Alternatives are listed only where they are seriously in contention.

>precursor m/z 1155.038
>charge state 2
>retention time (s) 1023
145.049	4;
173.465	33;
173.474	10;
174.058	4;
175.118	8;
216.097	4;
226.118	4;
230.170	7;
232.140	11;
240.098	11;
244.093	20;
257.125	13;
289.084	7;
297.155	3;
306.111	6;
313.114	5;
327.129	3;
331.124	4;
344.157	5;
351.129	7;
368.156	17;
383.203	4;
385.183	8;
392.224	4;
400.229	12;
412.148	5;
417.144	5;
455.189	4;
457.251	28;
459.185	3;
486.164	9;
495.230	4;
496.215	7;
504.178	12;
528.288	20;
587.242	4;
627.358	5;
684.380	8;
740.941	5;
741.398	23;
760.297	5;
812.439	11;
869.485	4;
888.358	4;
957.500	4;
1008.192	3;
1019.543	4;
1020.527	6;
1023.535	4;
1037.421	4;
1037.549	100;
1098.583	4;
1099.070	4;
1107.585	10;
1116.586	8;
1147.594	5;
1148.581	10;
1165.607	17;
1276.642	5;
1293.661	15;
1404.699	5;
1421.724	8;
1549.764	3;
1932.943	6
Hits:
* (+42.01)-MDQSQQQQQQPQAGGVAGPAGR	99%
Modified residues: acetylation on the N-terminus
Monoisotopic mass: 2308.0615 Da
Share of listed intensity explained: 68%
Bond coverage: 18 of 21
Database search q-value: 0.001
Species: Chaetomium thermophilum
Fragment assignments: [(1037.549, "y12"), (457.251, "y5"), (741.398, "y9"), (528.288, "y6"), (244.093, "internal-DQ"), (1165.607, "y13"), (1293.661, "y14"), (257.125, "internal-QQ"), (504.178, "b4"), (400.229, "y4"), (812.439, "y10"), (232.140, "y2"), (1148.581, "y13-NH3"), (486.164, "b4-H2O"), (1421.724, "y15"), (175.118, "y1"), (684.380, "y8"), (385.183, "internal-QQQ"), (289.084, "b2"), (1020.527, "y12-NH3"), (760.297, "b6"), (313.114, "internal-DQS-H2O"), (417.144, "b3"), (1276.642, "y14-NH3"), (627.358, "y7"), (344.157, "internal-QSQ"), (1404.699, "y15-NH3"), (331.124, "internal-DQS"), (226.118, "internal-QP"), (174.058, "b1"), (888.358, "b7"), (216.097, "internal-QS"), (383.203, "y4-NH3"), (297.155, "internal-PQA"), (459.185, "internal-DQSQ")]

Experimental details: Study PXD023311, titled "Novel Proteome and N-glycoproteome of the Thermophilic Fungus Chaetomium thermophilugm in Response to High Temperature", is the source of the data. Taxon: Thermochaetoides thermophila. Experimental condition: strain: CGMCC 3.17990; material: mycelium; medium: CCM medium; time: 3 days growth; temperature: 30, 50 and 55 °C mixed in one TMT set; fraction: 1. Protease for the digest: trypsin. Fragmentation: HCD; instrument: Q Exactive Plus.